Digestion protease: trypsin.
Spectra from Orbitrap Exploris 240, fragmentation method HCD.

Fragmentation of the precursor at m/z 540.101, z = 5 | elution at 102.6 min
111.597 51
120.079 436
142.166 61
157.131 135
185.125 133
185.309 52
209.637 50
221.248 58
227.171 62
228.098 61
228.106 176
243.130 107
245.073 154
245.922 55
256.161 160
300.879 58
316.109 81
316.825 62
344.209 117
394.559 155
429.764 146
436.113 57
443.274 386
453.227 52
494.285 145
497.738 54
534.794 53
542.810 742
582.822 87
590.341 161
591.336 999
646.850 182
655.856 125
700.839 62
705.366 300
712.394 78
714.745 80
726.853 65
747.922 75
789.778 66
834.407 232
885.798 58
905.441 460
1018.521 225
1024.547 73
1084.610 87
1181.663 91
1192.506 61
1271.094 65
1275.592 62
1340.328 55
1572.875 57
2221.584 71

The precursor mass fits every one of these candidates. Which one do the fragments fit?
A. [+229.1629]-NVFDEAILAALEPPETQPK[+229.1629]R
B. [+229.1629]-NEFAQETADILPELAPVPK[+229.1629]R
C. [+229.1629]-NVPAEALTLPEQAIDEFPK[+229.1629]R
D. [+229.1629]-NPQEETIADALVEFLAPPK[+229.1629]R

A; [+229.1629]-NVFDEAILAALEPPETQPK[+229.1629]R.

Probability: 99%
Fragment assignments: 591.336 is y8²⁺, 542.810 is y7²⁺, 905.441 is b6, 120.079 is immonium F, 443.274 is b2, 705.366 is b4, 834.407 is b5, 1018.521 is b7, 646.850 is y9-H2O²⁺, 590.341 is b3, 256.161 is int LAA, 394.559 is y8³⁺, 245.073 is int DE, 429.764 is y5²⁺, 494.285 is y6²⁺, 157.131 is int AI-CO, 185.125 is int AI, 655.856 is y9²⁺, 344.209 is b1, 243.130 is int LE, 1181.663 is y8, 1084.610 is y7, 582.822 is y8-NH3²⁺, 316.109 is int DEA, 712.394 is y10²⁺, 747.922 is y11²⁺, 227.171 is int IL